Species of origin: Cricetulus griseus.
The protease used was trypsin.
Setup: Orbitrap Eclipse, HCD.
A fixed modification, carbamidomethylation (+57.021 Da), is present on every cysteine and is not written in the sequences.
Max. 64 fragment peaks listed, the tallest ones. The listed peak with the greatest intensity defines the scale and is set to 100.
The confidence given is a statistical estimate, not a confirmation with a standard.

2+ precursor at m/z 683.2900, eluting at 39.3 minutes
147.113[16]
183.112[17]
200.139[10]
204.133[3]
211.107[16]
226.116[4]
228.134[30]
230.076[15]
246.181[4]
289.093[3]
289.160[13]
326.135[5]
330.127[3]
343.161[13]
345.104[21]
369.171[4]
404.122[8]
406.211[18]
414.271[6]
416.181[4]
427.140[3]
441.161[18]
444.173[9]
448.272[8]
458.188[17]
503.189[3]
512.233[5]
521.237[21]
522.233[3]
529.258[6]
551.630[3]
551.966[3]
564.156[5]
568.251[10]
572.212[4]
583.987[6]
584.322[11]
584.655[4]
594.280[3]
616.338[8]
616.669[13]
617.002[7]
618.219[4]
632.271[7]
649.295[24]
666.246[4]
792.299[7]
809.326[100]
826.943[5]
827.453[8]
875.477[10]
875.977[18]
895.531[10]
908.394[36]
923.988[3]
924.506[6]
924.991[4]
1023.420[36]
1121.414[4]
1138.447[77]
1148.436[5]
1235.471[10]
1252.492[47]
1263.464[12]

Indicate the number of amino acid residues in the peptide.
The peptide is 11 residues long.

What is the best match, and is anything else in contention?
{"INDDVCQDCVK": "99%"}

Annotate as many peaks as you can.
y1 +K 147.11 | y2 +V 246.18 | y3 +C 406.21 | y4 +D 521.24 | y5 +Q 649.30 | y6 +C 809.33 | y7 +V 908.39 | y8 +D 1023.42 | y9 +D 1138.45 | y10 +N 1252.49 | b2 +IN 228.13 | b3 +D 343.16 | b4 +D 458.19 | y5-17 632.27 | y6-17 792.30 | y9-17 1121.41 | y10-17 1235.47 | b2-17 211.11 | b3-17 326.14 | b4-17 441.16 | a2 200.14 | ND internal 230.08 | CQ internal 289.09 | DDV internal 330.13 | NDD internal 345.10 | CQD internal 404.12 | NDDV internal 444.17 | DVCQ internal 503.19 | CQDC internal 564.16

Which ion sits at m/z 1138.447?
You are looking at y9 at m/z 1138.447, which corresponds to the last 9 residues (DDVCQDCVK), charge 1+.

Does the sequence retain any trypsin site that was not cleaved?
There are none.